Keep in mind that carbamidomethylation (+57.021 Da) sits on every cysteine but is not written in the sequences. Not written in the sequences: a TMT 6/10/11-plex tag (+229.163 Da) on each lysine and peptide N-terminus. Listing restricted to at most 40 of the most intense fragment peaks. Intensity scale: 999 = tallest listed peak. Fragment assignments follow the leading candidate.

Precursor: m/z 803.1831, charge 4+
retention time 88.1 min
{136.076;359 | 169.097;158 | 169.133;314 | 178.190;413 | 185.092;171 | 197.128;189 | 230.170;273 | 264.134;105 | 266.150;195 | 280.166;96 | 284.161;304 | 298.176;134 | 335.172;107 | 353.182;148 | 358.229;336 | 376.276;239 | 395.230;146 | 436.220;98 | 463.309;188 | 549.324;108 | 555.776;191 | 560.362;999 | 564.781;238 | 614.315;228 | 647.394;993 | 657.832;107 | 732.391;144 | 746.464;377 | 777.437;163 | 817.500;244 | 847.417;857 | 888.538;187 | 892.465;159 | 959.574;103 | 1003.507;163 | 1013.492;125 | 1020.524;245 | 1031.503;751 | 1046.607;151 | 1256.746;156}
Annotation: 169.097 [int. PA]; 169.133 [int. PV-CO]; 185.092 [int. PS]; 197.128 [int. PV]; 230.170 [intact tag]; 266.150 [int. PAP]; 280.166 [int. TVP-H2O]; 284.161 [int. SPV]; 298.176 [int. TVP]; 353.182 [int. PAPS]; 358.229 [b1]; 376.276 [y1]; 395.230 [int. PSPL]; 463.309 [y2]; 560.362 [y3]; 647.394 [y4]; 732.391 [b4]; 746.464 [y5]; 817.500 [y6]; 847.417 [b5]; 888.538 [y7]; 959.574 [y8]; 1003.507 [a7]; 1013.492 [b7-H2O]; 1031.503 [b7]; 1046.607 [y9]; 1256.746 [y11]
Top hit: QPSW(kyn)DPSPVSSTVPAPSPLSAAAVSPSK
Match probability: 85%
Precursor error: +0.4 ppm
Explained intensity: 76%
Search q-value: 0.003
Taxon: Homo sapiens
Neutral mass: 3208.703 Da

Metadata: The analysed material came from Homo sapiens. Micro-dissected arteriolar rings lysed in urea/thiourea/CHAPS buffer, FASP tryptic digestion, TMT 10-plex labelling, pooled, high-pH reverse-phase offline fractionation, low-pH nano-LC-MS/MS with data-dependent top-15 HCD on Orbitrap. Proteins were proteolysed with trypsin. Data were collected with HCD fragmentation on Q Exactive.